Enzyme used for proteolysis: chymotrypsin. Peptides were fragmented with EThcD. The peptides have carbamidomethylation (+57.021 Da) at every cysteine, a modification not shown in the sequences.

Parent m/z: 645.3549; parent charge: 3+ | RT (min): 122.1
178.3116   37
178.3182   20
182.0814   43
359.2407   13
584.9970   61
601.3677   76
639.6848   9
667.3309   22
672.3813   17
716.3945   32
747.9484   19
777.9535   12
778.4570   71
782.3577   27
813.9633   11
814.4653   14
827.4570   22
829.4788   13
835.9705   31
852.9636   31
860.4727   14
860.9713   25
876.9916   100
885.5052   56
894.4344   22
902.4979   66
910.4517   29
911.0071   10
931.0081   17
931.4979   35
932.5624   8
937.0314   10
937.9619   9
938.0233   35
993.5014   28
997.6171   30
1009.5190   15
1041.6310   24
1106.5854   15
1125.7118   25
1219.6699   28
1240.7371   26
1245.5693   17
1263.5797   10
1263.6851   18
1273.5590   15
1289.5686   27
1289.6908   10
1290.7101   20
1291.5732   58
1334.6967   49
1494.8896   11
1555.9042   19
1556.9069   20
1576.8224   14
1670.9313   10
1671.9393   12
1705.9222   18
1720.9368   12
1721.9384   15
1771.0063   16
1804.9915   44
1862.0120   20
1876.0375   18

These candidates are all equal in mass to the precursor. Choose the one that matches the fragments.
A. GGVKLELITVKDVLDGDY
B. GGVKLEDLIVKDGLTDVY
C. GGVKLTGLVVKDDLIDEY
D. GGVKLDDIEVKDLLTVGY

Answer: B (GGVKLEDLIVKDGLTDVY).

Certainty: 0.99
Peak assignments: 182.0814 [y1], 359.2407 [c4], 601.3677 [c6], 639.6848 [parent-NH3^3], 667.3309 [y6], 716.3945 [c7], 778.4570 [c15^2], 782.3577 [y7], 827.4570 [b16^2], 829.4788 [c8], 835.9705 [c16^2], 852.9636 [z15^2], 860.9713 [y15^2], 876.9916 [b17^2], 885.5052 [c17^2], 894.4344 [z8], 902.4979 [z16^2], 910.4517 [y8], 931.0081 [z17^2], 993.5014 [z9], 1009.5190 [y9], 1041.6310 [c10], 1106.5854 [z10], 1219.6699 [z11], 1334.6967 [z12], 1555.9042 [c15], 1556.9069 [c15 13C], 1576.8224 [z14], 1670.9313 [c16], 1671.9393 [c16 13C], 1705.9222 [z15+H], 1720.9368 [y15], 1721.9384 [y15 13C], 1804.9915 [z16+H], 1862.0120 [z17+H]